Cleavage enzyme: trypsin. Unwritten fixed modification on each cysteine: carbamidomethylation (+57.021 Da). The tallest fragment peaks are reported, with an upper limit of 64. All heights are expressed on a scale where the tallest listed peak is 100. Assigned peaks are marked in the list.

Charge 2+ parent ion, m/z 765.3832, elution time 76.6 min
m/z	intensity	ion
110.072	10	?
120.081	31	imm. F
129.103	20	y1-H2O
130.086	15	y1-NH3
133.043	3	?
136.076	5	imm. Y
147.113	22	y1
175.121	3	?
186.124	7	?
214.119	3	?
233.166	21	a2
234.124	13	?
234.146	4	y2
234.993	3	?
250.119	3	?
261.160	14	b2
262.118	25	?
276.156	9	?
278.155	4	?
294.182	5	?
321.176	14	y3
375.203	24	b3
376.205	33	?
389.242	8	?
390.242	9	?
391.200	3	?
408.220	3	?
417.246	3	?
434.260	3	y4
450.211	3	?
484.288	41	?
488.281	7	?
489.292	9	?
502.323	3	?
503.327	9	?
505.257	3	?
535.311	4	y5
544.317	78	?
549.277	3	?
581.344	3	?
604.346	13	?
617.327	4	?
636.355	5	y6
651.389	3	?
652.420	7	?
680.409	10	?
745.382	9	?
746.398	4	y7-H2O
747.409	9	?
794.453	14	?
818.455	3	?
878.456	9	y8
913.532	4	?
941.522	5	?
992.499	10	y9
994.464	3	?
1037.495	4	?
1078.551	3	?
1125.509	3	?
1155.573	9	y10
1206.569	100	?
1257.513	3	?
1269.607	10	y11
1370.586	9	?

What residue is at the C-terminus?
Lysine, written K.

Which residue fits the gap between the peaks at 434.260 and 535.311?
Taking the difference yields 101.051, in agreement with threonine (T), residue mass 101.048.

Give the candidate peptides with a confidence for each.
IFNYNNQTTISSK (firm, 99%)